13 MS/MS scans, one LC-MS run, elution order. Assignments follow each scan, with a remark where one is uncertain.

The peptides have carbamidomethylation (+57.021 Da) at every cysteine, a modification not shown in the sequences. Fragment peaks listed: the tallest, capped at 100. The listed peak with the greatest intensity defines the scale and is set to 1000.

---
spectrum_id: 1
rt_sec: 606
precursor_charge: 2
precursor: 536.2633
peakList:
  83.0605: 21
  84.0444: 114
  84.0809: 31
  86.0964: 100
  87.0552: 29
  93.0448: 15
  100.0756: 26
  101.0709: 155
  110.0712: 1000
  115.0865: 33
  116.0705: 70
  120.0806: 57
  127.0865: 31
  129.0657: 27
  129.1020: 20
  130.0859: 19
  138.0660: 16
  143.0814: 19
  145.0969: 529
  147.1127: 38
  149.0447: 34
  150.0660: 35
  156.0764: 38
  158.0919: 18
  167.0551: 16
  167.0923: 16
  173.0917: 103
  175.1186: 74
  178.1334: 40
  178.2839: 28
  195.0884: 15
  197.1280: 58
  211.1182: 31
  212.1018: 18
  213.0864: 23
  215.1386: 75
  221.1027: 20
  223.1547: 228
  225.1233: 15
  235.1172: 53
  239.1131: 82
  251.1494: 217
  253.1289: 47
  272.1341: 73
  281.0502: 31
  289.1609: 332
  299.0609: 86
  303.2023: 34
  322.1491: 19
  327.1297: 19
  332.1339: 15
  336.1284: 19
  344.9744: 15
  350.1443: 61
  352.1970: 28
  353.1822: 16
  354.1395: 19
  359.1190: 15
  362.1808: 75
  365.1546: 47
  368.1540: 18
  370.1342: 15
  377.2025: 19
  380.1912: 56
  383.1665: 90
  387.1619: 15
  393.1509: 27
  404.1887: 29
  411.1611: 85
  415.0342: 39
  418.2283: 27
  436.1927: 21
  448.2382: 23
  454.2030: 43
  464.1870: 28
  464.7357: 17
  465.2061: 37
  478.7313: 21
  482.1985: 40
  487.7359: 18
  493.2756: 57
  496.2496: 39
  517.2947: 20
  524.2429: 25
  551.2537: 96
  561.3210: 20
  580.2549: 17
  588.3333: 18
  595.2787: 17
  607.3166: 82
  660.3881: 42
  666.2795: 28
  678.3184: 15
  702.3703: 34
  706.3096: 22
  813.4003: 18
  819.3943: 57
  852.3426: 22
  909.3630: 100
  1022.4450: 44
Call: HLEINPDHP
Confidence: confident
Could also be: none
Intensity explained: 40%
Explained peaks: y1 at 116.0705 | y2 at 253.1289 | y3 at 368.1540 | y4 at 465.2061 | b2 at 251.1494 | b3 at 380.1912 | b4 at 493.2756 | b5 at 607.3166 | b7 at 819.3943 | b8^2+ at 478.7313 | y2-H2O at 235.1172 | y3-H2O at 350.1443 | b3-H2O at 362.1808 | a2 at 223.1547 | a3 at 352.1970 | int NPD at 327.1297 | int NPDH at 464.1870 | immonium E-H2O at 84.0444 | immonium L/I at 86.0964 | immonium N at 87.0552 | immonium H at 110.0712

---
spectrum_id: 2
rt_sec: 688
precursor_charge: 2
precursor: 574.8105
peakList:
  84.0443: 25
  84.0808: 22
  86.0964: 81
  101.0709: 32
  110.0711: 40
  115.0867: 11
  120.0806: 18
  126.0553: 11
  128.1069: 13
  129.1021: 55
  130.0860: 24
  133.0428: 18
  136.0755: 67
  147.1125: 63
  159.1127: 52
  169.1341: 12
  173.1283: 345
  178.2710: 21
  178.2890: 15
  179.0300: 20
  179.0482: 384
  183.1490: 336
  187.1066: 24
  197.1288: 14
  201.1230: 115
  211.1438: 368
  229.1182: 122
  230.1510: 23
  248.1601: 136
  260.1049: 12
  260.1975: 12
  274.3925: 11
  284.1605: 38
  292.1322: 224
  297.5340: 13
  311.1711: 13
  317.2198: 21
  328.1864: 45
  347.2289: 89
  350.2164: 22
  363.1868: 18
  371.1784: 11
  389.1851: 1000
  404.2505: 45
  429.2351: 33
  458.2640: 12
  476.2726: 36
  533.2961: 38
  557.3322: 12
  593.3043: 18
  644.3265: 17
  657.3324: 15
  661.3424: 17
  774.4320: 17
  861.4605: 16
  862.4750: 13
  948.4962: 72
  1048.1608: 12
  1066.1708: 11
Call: TVSSLQESGLK
Confidence: confident
Could also be: none
Intensity explained: 23%
Explained peaks: y1 at 147.1125 | y2 at 260.1975 | y3 at 317.2198 | y4 at 404.2505 | y5 at 533.2961 | y6 at 661.3424 | y7 at 774.4320 | y8 at 861.4605 | y9 at 948.4962 | b2 at 201.1230 | y1-H2O at 129.1021 | y1-NH3 at 130.0860 | y6-NH3 at 644.3265 | a2 at 173.1283 | immonium E-H2O at 84.0443 | immonium K-NH3 at 84.0808 | immonium L/I at 86.0964 | immonium Q at 101.0709

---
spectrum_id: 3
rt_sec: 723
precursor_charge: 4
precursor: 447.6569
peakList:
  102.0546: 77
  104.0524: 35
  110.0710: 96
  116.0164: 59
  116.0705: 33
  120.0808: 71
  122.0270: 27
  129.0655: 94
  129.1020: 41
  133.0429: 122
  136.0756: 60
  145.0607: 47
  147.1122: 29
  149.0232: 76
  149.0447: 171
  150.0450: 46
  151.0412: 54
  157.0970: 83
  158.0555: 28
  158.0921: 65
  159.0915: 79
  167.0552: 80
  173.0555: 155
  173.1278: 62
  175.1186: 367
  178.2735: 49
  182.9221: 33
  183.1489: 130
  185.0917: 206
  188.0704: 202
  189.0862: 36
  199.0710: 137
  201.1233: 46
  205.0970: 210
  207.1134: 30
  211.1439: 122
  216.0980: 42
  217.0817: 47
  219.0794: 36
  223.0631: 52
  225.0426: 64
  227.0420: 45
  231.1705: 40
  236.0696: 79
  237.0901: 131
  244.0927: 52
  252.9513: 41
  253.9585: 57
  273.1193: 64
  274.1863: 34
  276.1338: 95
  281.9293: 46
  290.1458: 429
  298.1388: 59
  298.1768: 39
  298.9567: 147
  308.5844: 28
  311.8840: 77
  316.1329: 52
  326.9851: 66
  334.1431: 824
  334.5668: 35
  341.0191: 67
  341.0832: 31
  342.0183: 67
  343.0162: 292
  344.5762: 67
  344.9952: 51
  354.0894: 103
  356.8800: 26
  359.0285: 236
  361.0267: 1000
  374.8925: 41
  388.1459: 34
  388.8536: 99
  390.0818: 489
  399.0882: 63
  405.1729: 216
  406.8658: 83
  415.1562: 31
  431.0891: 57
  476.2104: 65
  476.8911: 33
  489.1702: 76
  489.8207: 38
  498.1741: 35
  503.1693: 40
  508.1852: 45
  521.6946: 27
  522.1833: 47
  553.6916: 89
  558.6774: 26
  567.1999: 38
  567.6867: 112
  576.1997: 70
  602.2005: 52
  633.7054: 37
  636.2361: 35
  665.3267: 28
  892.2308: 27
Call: ECCHGDLLECADDR with a calcium ion in place of two protons (+37.947 Da); the site is not settled
Confidence: possible
Could also be: none
Explained peaks: y1 at 175.1186 | y2 at 290.1458 | y3 at 405.1729 | y4 at 476.2104 | y5 at 636.2361 | b6^2+ at 399.0882 | y1-NH3 at 158.0921 | y2-NH3 at 273.1193 | y3-NH3 at 388.1459 | b6-H2O^2+ at 390.0818 | b7-H2O at 892.2308 | b8-H2O^2+ at 503.1693 | b9-H2O^2+ at 567.6867 | a1 at 102.0546 | immonium H at 110.0710 | immonium C(cam) at 133.0429

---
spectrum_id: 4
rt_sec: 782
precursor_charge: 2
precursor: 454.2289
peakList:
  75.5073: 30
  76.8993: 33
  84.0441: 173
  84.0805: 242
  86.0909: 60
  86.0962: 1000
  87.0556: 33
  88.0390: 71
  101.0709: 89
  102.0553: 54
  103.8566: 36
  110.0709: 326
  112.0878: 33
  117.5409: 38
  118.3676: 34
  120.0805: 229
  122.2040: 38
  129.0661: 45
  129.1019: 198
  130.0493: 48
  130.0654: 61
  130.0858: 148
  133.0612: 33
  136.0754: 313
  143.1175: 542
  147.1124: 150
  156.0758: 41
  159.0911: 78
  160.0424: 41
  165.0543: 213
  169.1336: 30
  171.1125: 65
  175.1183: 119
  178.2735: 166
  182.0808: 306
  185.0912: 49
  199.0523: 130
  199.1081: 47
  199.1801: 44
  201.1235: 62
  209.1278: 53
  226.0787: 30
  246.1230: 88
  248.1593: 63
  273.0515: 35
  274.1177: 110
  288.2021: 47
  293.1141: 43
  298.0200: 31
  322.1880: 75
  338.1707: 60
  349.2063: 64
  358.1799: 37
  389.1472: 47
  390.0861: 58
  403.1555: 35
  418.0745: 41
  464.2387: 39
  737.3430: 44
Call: GLSWDTTK
Confidence: likely
Could also be: none
Explained peaks: y1 at 147.1124 | y2 at 248.1593 | y3 at 349.2063 | y4 at 464.2387 | y6 at 737.3430 | b2 at 171.1125 | y1-H2O at 129.1019 | y1-NH3 at 130.0858 | a2 at 143.1175 | int SWD at 389.1472 | immonium K-NH3 at 84.0805 | immonium L/I at 86.0962 | immonium D at 88.0390 | immonium W at 159.0911

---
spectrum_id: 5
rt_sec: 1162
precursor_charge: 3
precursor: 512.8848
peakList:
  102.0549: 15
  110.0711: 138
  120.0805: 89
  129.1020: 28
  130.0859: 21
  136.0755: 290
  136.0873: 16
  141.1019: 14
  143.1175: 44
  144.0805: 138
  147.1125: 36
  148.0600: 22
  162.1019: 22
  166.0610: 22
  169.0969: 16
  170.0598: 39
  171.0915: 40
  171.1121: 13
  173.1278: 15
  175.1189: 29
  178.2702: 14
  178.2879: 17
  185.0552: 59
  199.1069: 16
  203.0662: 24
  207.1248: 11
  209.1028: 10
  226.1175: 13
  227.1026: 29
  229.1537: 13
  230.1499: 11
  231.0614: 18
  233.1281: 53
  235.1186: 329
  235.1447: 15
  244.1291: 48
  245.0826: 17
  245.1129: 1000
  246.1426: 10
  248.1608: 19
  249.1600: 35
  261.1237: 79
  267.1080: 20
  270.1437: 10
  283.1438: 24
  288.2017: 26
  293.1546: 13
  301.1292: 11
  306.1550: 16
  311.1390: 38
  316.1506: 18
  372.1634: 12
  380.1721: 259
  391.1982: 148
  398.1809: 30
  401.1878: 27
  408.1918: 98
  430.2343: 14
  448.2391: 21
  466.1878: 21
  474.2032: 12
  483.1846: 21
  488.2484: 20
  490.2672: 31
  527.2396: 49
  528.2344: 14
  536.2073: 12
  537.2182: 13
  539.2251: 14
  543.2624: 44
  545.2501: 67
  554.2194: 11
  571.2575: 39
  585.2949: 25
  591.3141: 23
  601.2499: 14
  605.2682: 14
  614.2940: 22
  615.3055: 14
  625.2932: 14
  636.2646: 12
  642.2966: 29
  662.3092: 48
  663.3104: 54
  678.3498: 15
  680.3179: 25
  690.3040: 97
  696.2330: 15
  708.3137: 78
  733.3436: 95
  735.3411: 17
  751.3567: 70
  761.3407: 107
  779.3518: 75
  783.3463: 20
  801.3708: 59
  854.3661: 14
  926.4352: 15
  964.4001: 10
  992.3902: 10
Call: DDPHACYSTVFD[Dehydrated]K
Confidence: likely
Could also be: none
Explained peaks: y1 at 147.1125 | y2 at 244.1291 | y3 at 391.1982 | y4 at 490.2672 | y5 at 591.3141 | y6 at 678.3498 | y10^2+ at 605.2682 | b2 at 231.0614 | b5 at 536.2073 | b6 at 696.2330 | y1-H2O at 129.1020 | y1-NH3 at 130.0859 | y2-H2O at 226.1175 | y2-NH3 at 227.1026 | y9-NH3^2+ at 528.2344 | a2 at 203.0662 | immonium H at 110.0711 | immonium F at 120.0805 | immonium Y at 136.0755

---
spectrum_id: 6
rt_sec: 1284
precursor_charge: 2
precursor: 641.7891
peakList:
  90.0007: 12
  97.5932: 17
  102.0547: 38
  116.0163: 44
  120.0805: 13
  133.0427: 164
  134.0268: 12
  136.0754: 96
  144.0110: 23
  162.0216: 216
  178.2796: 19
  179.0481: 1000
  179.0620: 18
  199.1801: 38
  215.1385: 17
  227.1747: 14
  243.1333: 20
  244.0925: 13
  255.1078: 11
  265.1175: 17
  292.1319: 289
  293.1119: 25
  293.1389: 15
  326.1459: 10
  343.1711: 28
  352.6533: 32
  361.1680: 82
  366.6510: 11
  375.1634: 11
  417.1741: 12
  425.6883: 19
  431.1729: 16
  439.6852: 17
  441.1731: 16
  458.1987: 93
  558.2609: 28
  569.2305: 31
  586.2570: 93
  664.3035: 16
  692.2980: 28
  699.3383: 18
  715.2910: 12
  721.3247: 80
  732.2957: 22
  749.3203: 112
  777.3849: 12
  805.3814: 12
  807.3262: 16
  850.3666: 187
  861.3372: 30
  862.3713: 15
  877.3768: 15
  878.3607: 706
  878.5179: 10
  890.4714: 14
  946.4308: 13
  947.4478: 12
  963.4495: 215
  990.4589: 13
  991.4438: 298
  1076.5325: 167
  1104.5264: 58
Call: ADRDQYELLC
Confidence: confident
Could also be: none
Intensity explained: 84%
Explained peaks: y1 at 179.0481 | y2 at 292.1319 | b3 at 343.1711 | b4 at 458.1987 | b5 at 586.2570 | b6 at 749.3203 | b6^2+ at 375.1634 | b7 at 878.3607 | b7^2+ at 439.6852 | b8 at 991.4438 | b9 at 1104.5264 | b3-NH3 at 326.1459 | b4-NH3 at 441.1731 | b5-NH3 at 569.2305 | b6-NH3 at 732.2957 | b6-NH3^2+ at 366.6510 | b7-NH3 at 861.3372 | b7-NH3^2+ at 431.1729 | a5 at 558.2609 | a6 at 721.3247 | a7 at 850.3666 | a8 at 963.4495 | a9 at 1076.5325 | int LL-CO at 199.1801 | int EL-CO at 215.1385 | int LL at 227.1747 | int EL at 243.1333 | int DQ at 244.0925 | int YE-CO at 265.1175 | int YE at 293.1119 | immonium E at 102.0547 | immonium C(cam) at 133.0427 | immonium Y at 136.0754

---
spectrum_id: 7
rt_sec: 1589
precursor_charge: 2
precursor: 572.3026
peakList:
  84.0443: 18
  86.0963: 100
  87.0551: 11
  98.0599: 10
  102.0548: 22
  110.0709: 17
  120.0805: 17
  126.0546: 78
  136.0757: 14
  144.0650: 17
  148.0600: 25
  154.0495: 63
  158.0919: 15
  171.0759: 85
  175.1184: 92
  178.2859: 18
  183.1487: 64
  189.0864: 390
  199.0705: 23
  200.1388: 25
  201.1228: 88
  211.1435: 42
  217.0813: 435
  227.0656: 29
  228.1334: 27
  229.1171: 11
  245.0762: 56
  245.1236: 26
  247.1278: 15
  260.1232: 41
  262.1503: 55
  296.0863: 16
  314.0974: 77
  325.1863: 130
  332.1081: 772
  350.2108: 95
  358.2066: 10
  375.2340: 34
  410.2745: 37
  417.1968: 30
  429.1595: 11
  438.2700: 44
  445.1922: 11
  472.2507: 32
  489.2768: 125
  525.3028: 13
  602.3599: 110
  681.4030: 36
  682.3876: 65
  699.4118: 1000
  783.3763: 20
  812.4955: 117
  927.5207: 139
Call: SEDLPLNISR
Confidence: likely
Could also be: SEDIPLNLSR, unlikely
Explained peaks for the leading candidate: y1 at 175.1184 | y2 at 262.1503 | y3 at 375.2340 | y4 at 489.2768 | y5 at 602.3599 | y6 at 699.4118 | y6^2+ at 350.2108 | y7 at 812.4955 | y8 at 927.5207 | b2 at 217.0813 | b3 at 332.1081 | b4 at 445.1922 | y1-NH3 at 158.0919 | y2-NH3 at 245.1236 | y3-NH3 at 358.2066 | y4-NH3 at 472.2507 | y6-H2O at 681.4030 | y6-NH3 at 682.3876 | b2-H2O at 199.0705 | b3-H2O at 314.0974 | a2 at 189.0864 | a4 at 417.1968 | int LP-CO at 183.1487 | int LN-CO at 200.1388 | int IS at 201.1228 | int LP at 211.1435 | int ED-H2O at 227.0656 | int LN at 228.1334 | int DL at 229.1171 | int ED at 245.0762 | int PLN at 325.1863 | int LPLN at 438.2700 | int PLNIS at 525.3028 | immonium E-H2O at 84.0443 | immonium L/I at 86.0963 | immonium N at 87.0551 | immonium E at 102.0548

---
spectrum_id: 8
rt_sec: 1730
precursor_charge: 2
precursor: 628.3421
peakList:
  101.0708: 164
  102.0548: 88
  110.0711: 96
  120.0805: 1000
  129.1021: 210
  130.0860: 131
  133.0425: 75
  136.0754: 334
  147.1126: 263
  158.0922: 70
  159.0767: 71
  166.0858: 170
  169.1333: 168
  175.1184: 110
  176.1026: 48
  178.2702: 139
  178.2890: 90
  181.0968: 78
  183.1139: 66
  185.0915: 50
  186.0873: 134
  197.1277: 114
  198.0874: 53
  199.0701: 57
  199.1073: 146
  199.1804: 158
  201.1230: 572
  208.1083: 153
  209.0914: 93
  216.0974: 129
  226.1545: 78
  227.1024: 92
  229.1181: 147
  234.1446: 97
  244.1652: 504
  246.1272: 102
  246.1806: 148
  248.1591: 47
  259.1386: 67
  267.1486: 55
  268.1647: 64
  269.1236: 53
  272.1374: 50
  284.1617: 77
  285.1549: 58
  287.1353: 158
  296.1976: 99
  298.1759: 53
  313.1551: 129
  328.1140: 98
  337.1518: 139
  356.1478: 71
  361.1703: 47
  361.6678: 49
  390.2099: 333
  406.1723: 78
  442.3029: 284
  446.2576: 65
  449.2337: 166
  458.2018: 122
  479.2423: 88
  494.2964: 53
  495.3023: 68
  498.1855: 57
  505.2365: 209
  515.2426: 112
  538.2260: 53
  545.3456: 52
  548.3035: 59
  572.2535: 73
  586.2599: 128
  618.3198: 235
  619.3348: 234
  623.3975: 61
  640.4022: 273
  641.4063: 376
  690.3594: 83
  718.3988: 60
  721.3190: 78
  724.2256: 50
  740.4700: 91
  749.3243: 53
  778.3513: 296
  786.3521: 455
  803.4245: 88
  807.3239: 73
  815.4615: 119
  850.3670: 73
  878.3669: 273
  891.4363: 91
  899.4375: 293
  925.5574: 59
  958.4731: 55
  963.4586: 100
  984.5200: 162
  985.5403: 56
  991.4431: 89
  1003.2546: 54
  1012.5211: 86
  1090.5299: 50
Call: RDWNVDLIPK
Confidence: confident
Could also be: none
Intensity explained: 19%
Explained peaks: y1 at 147.1126 | y2 at 244.1652 | b2 at 272.1374 | b4 at 572.2535 | b6 at 786.3521 | b7 at 899.4375 | b8 at 1012.5211 | y1-H2O at 129.1021 | y1-NH3 at 130.0860 | y2-H2O at 226.1545 | a8 at 984.5200 | parent-H2O^2+ at 619.3348

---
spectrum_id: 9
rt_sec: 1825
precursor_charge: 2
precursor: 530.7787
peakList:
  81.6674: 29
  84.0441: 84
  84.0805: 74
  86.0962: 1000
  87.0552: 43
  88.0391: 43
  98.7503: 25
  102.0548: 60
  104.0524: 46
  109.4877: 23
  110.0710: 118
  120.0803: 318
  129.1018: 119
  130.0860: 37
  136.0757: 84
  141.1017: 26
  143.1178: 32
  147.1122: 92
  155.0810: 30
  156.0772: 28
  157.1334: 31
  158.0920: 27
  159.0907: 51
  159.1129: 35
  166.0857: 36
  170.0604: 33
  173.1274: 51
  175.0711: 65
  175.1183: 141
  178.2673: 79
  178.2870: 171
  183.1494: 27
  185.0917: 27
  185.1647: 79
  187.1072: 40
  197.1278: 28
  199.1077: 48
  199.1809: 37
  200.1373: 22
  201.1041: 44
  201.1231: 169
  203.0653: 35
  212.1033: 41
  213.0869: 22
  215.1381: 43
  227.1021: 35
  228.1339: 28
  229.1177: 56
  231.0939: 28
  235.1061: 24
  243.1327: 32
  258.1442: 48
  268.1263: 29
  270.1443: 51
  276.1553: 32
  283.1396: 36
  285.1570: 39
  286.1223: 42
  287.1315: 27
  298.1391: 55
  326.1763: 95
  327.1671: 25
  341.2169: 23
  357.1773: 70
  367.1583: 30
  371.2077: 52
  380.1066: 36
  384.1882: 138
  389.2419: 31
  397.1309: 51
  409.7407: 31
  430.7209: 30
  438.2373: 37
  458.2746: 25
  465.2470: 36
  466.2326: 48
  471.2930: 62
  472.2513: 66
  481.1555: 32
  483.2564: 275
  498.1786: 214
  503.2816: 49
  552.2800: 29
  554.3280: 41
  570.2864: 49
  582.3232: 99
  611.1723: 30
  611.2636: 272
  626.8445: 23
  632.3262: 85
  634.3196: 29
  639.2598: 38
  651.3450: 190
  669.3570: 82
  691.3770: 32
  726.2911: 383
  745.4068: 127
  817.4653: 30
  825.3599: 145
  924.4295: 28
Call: DSLLENLEK
Confidence: probable
Could also be: none
Intensity explained: 29%
Explained peaks: y1 at 147.1122 | y2 at 276.1553 | y3 at 389.2419 | y4 at 503.2816 | y5 at 632.3262 | y6 at 745.4068 | b2 at 203.0653 | y1-H2O at 129.1018 | y1-NH3 at 130.0860 | y2-H2O at 258.1442 | b3-H2O at 298.1391 | a1 at 88.0391 | a2 at 175.0711 | int LEN at 357.1773 | immonium E-H2O at 84.0441 | immonium K-NH3 at 84.0805 | immonium L/I at 86.0962 | immonium N at 87.0552 | immonium E at 102.0548

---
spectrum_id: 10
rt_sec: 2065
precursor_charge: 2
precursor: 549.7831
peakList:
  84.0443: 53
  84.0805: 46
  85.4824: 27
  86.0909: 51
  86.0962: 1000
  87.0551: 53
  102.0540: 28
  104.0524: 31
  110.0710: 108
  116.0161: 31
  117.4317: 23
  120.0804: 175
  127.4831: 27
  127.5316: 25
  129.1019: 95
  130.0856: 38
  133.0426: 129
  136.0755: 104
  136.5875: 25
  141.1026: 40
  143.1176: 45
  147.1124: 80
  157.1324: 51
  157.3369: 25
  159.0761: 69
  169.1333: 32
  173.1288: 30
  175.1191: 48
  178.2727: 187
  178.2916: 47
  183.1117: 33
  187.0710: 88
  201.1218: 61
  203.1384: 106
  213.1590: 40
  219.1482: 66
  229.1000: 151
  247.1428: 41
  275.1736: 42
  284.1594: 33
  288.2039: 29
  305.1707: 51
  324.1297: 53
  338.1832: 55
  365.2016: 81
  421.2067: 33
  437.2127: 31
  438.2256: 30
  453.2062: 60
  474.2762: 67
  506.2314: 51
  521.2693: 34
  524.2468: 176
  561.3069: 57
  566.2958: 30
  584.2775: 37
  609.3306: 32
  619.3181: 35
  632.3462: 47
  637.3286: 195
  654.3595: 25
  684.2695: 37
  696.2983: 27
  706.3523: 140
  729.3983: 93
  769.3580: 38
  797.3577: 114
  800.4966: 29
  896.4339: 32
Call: SLHDALCVLA
Confidence: confident
Could also be: none
Intensity explained: 49%
Explained peaks: y2 at 203.1384 | b2 at 201.1218 | b3 at 338.1832 | b4 at 453.2062 | b5 at 524.2468 | b6 at 637.3286 | b7 at 797.3577 | b8 at 896.4339 | b2-H2O at 183.1117 | b5-H2O at 506.2314 | b6-H2O at 619.3181 | a2 at 173.1288 | a6 at 609.3306 | int DA-CO at 159.0761 | int DA at 187.0710 | int VL at 213.1590 | int HDA at 324.1297 | int LHDA at 437.2127 | immonium L/I at 86.0962 | immonium H at 110.0710 | immonium C(cam) at 133.0426

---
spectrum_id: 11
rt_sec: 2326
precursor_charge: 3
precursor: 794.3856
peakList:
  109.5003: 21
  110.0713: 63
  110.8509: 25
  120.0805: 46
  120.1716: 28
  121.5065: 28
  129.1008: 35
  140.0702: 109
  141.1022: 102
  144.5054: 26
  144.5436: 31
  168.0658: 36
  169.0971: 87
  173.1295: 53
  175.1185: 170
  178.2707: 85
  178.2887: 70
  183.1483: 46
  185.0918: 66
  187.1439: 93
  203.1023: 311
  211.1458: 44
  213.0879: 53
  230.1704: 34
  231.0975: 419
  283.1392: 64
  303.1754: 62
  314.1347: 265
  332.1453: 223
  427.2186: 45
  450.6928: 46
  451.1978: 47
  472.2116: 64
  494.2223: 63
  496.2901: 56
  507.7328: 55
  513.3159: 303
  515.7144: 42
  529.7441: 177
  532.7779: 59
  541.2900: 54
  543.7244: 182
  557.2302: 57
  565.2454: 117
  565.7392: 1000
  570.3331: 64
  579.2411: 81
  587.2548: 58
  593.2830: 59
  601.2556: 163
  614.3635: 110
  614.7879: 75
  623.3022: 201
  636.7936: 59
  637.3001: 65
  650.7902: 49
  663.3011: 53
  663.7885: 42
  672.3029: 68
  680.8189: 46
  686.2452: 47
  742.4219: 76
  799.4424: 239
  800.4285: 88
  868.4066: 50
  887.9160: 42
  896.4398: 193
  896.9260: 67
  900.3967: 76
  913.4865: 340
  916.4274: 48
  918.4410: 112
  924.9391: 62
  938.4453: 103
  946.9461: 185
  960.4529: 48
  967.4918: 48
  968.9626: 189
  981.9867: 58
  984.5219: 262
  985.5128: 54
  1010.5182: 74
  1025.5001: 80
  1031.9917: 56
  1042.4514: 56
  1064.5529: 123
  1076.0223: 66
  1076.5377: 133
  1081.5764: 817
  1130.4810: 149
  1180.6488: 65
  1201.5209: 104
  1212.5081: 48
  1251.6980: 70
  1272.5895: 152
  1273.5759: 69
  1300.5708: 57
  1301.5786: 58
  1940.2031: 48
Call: TETITGFQVDAVPANGQTPIQR, carrying a potassium ion in place of a proton (+37.956 Da) at an undetermined site
Confidence: probable
Could also be: none
Explained peaks: y1 at 175.1185 | y2 at 303.1754 | y4 at 513.3159 | y5 at 614.3635 | y6 at 742.4219 | y7 at 799.4424 | y8 at 913.4865 | y9 at 984.5219 | y10 at 1081.5764 | y10^2+ at 541.2900 | y11 at 1180.6488 | y12 at 1251.6980 | y17^2+ at 918.4410 | y18^2+ at 968.9626 | y19^2+ at 1025.5001 | y20^2+ at 1076.0223 | b2 at 231.0975 | b3 at 332.1453 | b10 at 1130.4810 | b11 at 1201.5209 | b12 at 1300.5708 | y4-NH3 at 496.2901 | y9-NH3 at 967.4918 | y10-NH3 at 1064.5529 | y10-NH3^2+ at 532.7779 | b2-H2O at 213.0879 | b3-H2O at 314.1347 | b4-H2O at 427.2186 | b9-NH3 at 960.4529 | a2 at 203.1023 | a12 at 1272.5895 | int PA-CO at 141.1022 | int PA at 169.0971 | int PI-CO at 183.1483 | int PI at 211.1458 | int PAN at 283.1392 | immonium F at 120.0805 | b12 isotope at 1301.5786

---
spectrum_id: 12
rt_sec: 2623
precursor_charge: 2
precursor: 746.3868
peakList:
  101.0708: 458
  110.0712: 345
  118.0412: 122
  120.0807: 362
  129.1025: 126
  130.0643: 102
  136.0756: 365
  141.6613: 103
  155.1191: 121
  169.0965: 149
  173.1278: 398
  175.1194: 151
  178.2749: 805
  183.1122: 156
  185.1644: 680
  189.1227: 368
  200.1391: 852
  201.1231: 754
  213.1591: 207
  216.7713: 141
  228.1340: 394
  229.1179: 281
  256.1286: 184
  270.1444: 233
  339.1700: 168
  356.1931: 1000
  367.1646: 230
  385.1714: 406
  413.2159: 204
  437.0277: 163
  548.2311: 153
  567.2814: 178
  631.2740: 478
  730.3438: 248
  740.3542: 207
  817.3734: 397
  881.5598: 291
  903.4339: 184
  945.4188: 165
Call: NLQPASEYTVSLVA
Confidence: probable
Could also be: none
Intensity explained: 37%
Explained peaks: y2 at 189.1227 | b2 at 228.1340 | b3 at 356.1931 | b7 at 740.3542 | b3-NH3 at 339.1700 | a2 at 200.1391 | int PAS at 256.1286 | int PASE at 385.1714 | int PASEY at 548.2311 | immonium Q at 101.0708 | immonium Y at 136.0756

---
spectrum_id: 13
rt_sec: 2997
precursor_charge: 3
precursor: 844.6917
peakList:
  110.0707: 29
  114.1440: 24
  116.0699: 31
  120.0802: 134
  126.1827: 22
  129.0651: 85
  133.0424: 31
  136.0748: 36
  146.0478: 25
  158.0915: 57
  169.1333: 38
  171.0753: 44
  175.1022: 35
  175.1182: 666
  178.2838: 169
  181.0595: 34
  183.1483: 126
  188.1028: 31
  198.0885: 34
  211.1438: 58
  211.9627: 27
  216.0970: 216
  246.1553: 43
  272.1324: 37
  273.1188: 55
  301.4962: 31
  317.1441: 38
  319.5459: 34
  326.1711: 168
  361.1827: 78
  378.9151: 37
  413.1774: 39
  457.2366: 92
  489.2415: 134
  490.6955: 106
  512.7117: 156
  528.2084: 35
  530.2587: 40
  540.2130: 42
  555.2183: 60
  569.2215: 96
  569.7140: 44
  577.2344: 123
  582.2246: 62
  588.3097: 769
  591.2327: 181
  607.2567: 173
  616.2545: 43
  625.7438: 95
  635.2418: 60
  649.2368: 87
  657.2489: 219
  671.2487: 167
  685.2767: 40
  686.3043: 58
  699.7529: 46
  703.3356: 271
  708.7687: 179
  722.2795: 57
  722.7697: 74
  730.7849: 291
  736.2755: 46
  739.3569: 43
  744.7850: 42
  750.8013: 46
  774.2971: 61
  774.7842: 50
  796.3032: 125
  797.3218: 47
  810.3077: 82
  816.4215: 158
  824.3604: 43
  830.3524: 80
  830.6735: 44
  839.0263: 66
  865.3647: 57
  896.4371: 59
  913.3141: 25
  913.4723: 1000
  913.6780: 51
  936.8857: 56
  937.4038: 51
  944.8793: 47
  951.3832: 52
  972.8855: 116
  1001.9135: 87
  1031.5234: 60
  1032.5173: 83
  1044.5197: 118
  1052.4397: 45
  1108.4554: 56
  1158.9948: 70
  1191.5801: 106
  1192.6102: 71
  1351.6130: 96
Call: TNTNVNCPIECFMPLDVQADR with a calcium ion in place of two protons (+37.947 Da); the site is not settled
Confidence: probable
Could also be: none
Explained peaks: y1 at 175.1182 | y3 at 361.1827 | y4 at 489.2415 | y5 at 588.3097 | y6 at 703.3356 | y7 at 816.4215 | y8 at 913.4723 | y8^2+ at 457.2366 | y9 at 1044.5197 | y10 at 1191.5801 | y11 at 1351.6130 | y15^2+ at 944.8793 | y16^2+ at 1001.9135 | y18^2+ at 1108.4554 | y19^2+ at 1158.9948 | b2 at 216.0970 | b3 at 317.1441 | b5 at 530.2587 | y1-NH3 at 158.0915 | y2-H2O at 272.1324 | y2-NH3 at 273.1188 | y6-NH3 at 686.3043 | y8-NH3 at 896.4371 | y12-H2O^2+ at 750.8013 | b2-H2O at 198.0885 | b4-H2O at 413.1774 | a2 at 188.1028 | parent-NH3^3+ at 839.0263 | int PI-CO at 183.1483 | int PI at 211.1438 | int PLD at 326.1711 | immonium F at 120.0802 | immonium C(cam) at 133.0424

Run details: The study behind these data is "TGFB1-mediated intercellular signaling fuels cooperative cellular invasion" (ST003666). This one is from Homo sapiens. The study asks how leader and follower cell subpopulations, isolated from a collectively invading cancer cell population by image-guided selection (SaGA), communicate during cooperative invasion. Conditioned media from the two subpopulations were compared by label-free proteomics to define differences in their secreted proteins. Experimental condition: material: conditioned medium; strain: leader subpopulation. Digestion protease: trypsin. Acquisition: HCD on Thermo Orbitrap Fusion Lumos Tribrid.